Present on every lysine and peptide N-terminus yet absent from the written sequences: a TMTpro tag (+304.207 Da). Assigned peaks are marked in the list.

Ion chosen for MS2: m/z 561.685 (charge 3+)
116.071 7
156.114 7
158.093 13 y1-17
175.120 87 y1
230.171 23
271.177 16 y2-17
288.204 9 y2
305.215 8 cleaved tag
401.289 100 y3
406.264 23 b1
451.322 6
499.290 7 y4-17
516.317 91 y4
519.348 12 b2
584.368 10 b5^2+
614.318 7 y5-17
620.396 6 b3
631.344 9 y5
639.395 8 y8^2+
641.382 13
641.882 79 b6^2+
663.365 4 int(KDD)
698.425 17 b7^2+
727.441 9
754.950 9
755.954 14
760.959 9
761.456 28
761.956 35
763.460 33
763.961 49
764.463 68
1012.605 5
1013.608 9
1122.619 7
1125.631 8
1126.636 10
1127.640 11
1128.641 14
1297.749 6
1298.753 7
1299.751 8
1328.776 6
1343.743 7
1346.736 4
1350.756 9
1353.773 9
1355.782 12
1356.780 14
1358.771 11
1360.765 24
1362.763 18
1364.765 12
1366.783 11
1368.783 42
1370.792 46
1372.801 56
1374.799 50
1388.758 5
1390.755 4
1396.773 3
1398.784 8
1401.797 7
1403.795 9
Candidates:
* TLTKDDIIR (0.99)
PTMs: only the fixed ones
Elemental formula: C62[13C]14H133N15[15N]4O22
Share of listed intensity explained: 40%
Bond coverage: 8 of 8
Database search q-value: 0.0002
Protein: Insulin-degrading enzyme (Ide, Q9JHR7)
Residues: 930-938
Species: Mus musculus
Precursor neutral mass: 1682.033 Da

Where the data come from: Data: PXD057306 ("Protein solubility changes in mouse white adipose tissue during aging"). Biological source: Mus musculus. The study examines how protein solubility (the insoluble proteome) changes in mouse white adipose tissue with aging. Soluble and insoluble tissue fractions were labeled with 18-plex TMT, pooled into one mix, and analyzed as a series of basic pH reverse phase fractions. Sample details: run type: fraction series; material: white adipose tissue; fraction: basic pH reverse phase fraction 34. Proteolysis was carried out with trypsin. The measurements used Q Exactive HF as the mass spectrometer and HCD for fragmentation.